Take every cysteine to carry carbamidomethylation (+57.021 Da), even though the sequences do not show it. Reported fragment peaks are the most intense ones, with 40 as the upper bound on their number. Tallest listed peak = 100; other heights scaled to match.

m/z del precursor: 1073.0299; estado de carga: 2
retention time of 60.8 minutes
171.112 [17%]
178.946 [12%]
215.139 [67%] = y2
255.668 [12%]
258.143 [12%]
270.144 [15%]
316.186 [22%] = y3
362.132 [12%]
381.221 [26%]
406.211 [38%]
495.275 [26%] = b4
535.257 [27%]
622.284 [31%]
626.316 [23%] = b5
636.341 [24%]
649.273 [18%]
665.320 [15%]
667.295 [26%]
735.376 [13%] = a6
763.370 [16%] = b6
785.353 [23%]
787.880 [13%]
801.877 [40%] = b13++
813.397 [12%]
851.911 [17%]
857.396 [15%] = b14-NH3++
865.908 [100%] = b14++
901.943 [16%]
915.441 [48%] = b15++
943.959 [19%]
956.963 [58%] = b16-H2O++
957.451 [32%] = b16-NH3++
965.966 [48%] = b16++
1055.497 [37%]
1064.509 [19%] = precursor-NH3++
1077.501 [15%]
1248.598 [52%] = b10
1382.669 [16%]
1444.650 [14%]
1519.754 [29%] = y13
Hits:
#1 LMLHMHVDRDPQEQVTPV, probability 0.90
Modified residues: none
Chemical formula: C92H149N27O28S2
From protein: Inositol 1,4,5-trisphosphate-gated calcium channel ITPR1 (ITPR1, Q14643)
Position in protein: 785-802
Organism: Homo sapiens
Precursor neutral mass: 2144.045 Da
Termini: one end was not made by the enzyme

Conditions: The sample material stems from Homo sapiens. Conditions of this sample: material: retinal pigment epithelium, organelle-enriched fraction; clinical group: early AMD (Minnesota Grading System stage 2). Proteins were cut into peptides with trypsin. Recorded on Orbitrap Fusion Lumos.